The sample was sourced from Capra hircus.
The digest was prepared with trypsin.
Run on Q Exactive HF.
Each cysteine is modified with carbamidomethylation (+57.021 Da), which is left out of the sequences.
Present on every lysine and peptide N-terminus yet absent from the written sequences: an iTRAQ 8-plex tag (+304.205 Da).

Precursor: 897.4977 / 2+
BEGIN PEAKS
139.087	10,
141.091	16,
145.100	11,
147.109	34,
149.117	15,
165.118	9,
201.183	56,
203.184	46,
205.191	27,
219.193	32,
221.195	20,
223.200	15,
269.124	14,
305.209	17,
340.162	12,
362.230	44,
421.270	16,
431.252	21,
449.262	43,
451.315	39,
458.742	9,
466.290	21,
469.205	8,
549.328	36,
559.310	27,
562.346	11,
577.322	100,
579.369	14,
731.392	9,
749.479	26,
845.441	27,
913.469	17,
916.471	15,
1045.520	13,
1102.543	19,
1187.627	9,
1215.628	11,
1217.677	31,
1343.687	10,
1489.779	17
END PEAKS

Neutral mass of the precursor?
Mass (neutral) 1792.981 Da, computed as (m/z − 1.00728) × 2.

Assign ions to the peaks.
  451.32 y1
  579.37 y2
  749.48 y4
  1217.68 y9
  362.23 b1
  449.26 b2
  577.32 b3
  731.39 b5
  845.44 b6
  916.47 b7
  1045.52 b8
  1102.54 b9
  1215.63 b10
  1343.69 b11
  562.35 y2-NH3
  431.25 b2-H2O
  559.31 b3-H2O
  421.27 a2
  549.33 a3
  1187.63 a10
  269.12 internal PGN
  340.16 internal PGNA
  469.21 internal PGNAE
  305.21 intact tag

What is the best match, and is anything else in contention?
1. GSQPGNAEGLQK: 99%

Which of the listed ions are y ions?
y1, y2, y4 and y9.